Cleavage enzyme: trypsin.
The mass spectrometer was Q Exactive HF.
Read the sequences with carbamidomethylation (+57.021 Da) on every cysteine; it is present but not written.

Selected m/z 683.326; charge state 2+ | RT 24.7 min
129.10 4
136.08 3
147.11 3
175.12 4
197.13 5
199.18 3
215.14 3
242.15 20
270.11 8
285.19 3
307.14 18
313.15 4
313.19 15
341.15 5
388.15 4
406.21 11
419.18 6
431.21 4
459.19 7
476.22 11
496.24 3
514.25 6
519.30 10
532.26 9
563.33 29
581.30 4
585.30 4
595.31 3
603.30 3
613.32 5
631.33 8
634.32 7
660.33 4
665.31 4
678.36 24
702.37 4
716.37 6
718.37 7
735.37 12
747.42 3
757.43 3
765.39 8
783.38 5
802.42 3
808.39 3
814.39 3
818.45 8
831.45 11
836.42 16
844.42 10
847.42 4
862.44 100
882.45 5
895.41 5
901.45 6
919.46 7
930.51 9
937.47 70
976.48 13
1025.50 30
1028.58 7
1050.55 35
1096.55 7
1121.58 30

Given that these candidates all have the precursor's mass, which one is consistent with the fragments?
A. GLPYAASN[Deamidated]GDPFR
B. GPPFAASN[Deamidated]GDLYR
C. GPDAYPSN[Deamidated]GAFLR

Answer C: GPDAYPSN[Deamidated]GAFLR. Matched b and y ions by option: 2 for A, 1 for B and 9 for C.

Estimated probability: 99%
Peak identities:
* 136.08 = immonium Y
* 175.12 = y1
* 270.11 = b3
* 313.15 = a4
* 341.15 = b4
* 563.33 = y5
* 678.36 = y6
* 765.39 = y7
* 844.42 = y8-H2O
* 862.44 = y8
* 1025.50 = y9
* 1096.55 = y10